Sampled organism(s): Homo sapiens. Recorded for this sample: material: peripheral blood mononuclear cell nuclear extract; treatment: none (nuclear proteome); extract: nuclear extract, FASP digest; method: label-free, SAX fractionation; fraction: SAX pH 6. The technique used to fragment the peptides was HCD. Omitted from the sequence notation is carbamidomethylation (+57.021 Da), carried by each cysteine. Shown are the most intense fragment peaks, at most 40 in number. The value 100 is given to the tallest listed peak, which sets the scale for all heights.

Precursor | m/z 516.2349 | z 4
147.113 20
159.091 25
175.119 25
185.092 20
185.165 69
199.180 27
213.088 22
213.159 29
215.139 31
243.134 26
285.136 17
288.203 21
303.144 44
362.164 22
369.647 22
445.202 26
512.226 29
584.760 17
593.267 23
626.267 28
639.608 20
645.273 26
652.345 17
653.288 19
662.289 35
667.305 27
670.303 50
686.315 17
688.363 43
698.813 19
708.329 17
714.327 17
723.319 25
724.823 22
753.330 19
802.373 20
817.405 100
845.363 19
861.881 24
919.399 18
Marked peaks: 670.303 b12^2+ | 303.144 y2 | 626.267 y5 | 667.305 y12^2+ | 645.273 y17^3+ | 445.202 y12^3+ | 159.091 immonium W | 723.319 y6 | 593.267 b10^2+ | 362.164 y6^2+ | 724.823 y13^2+ | 285.136 y2-H2O
ID: KPDSWDGNREPGPGHEHF
Probability: 90%
Calculated mass: 2060.9089 Da; Intensity explained: 31%; Cleavages seen: 7 of 17; Order taken from the database: P2-W5, G7-E10, P11-G12, G14-E16, H17-F18